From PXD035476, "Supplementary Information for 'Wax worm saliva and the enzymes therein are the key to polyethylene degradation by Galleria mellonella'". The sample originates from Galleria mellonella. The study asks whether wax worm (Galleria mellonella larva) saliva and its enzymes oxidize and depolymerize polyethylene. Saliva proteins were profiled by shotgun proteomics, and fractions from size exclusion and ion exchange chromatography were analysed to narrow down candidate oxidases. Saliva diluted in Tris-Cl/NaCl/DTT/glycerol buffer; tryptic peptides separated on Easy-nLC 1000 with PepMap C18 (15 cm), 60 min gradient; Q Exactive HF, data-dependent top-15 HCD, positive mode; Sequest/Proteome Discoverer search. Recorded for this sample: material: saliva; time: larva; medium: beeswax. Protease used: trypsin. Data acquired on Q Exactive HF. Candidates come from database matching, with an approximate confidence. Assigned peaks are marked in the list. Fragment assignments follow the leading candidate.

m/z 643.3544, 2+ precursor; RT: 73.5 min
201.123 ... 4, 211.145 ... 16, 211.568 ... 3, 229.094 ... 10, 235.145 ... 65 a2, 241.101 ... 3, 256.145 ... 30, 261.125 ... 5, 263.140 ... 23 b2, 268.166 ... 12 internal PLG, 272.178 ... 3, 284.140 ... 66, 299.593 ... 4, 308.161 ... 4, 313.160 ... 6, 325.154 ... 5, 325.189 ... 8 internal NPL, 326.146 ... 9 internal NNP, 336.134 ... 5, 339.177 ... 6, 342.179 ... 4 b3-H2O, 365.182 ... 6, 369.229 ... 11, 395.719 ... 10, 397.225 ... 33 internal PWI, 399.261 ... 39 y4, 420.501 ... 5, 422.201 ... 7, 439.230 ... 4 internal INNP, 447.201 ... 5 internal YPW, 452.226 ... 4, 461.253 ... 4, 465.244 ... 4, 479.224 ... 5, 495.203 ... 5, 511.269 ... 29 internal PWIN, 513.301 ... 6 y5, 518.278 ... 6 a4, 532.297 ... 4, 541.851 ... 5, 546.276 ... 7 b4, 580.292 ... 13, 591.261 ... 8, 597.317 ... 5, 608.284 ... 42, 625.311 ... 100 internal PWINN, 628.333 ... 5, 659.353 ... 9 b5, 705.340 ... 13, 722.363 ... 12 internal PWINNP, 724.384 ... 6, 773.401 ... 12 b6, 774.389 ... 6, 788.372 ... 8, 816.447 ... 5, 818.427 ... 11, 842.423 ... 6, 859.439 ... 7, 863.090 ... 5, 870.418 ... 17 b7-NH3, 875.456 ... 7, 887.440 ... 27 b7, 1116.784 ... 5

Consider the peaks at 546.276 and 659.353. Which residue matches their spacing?
The spacing of 113.077 matches leucine or isoleucine (L/I), whose residue mass is 113.084.

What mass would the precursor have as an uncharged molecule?
The neutral mass is 1284.694 Da, from (m/z − 1.00728) × 2.

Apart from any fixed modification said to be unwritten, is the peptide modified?
Modifications to report: none.

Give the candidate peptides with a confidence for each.
VYPWINNPLGI
Match probability: 99%
Could also be: none

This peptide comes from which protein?
Chitin deacetylase 8-like (LOC113513537, A0A6J1WPB0), residues 369 to 379.

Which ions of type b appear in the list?
b2, b4, b5, b6 and b7.